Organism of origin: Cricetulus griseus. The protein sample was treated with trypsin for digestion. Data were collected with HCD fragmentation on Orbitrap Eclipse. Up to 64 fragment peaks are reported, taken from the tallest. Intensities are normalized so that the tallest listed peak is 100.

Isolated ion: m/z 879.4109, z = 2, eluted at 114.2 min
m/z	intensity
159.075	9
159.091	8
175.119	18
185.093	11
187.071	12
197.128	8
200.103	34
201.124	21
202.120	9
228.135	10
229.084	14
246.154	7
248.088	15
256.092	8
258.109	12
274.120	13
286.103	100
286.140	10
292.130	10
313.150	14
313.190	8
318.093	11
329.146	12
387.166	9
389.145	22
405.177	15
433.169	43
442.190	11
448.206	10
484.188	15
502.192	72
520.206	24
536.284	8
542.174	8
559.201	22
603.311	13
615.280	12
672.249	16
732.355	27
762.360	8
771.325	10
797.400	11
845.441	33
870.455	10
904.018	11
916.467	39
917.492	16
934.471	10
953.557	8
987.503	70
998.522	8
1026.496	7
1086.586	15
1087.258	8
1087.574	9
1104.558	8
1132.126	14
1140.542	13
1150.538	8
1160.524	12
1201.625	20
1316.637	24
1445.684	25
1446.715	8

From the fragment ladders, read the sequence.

The precursor m/z of 879.4109 at charge 2+ translates to a neutral mass of 1756.807 Da.

y-ion series, C-terminus onward, starting at 19.018 (water plus a proton):
y1 175.119: +156.101 = R
y2 246.154: +71.035 = A
y 603.311: +357.157 = an unread stretch
y 732.355: +129.044 = E
y 845.441: +113.086 = L/I
y 916.467: +71.026 = A
y 987.503: +71.036 = A
y 1086.586: +99.083 = V
y 1201.625: +115.039 = D
y 1316.637: +115.012 = D
y 1445.684: +129.047 = E
Difference between MH+ and the last y ion: 312.13 = an unread stretch

Stepping through the b ions from the N-terminus, beginning from a proton (1.007):
b2 185.093: +184.086 = maybe P + S; order not shown
b3 313.150: +128.057 = Q
b4 442.190: +129.040 = E
b6 672.249: +230.059 = tentatively D + D
b7 771.325: +99.076 = V

Together the steps give <184.086>QEDDVAALE<357.157>AR, with each open stretch written as its mass. Each L may be isoleucine.

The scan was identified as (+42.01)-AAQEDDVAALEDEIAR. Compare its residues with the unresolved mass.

- (+42.01)-AA: calculated 184.085, observed 184.086
- DEI: calculated 357.154, observed 357.157
Whole peptide: calculated 1756.812 Da, measured 1756.807.

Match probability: 0.99
Ions assigned:
y1	175.119
y2	246.154
y5	603.311
y6	732.355
y7	845.441
y8	916.467
y9	987.503
y10	1086.586
y11	1201.625
y12	1316.637
y13	1445.684
b2	185.093
b3	313.150
b4	442.190
b6	672.249
b7	771.325
DVA internal	286.140
AQE internal	329.146